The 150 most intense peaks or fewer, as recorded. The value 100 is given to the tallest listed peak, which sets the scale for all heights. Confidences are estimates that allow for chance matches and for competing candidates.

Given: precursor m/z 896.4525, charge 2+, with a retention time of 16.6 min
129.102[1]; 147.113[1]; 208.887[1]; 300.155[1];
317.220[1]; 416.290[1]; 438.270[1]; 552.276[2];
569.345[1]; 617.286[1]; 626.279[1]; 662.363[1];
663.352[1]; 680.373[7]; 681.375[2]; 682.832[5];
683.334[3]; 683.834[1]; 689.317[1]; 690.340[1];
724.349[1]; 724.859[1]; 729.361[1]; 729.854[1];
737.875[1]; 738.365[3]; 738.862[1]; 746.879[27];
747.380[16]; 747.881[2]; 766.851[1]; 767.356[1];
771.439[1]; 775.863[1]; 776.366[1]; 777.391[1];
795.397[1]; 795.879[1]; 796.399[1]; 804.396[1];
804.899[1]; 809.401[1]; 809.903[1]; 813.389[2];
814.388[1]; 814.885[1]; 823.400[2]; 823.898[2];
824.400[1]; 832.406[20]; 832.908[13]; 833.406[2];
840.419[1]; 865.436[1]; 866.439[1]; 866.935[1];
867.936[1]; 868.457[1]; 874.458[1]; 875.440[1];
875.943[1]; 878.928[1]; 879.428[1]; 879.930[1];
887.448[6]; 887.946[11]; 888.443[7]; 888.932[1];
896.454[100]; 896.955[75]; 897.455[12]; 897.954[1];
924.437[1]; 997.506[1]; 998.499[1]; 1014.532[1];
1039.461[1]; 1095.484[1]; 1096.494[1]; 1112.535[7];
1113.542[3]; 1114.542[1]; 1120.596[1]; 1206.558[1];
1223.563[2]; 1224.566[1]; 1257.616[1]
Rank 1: unknown
Neutral mass: 1790.890 Da

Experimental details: Protein cleavage by trypsin. Mass spectrometer Q Exactive, fragmentation HCD.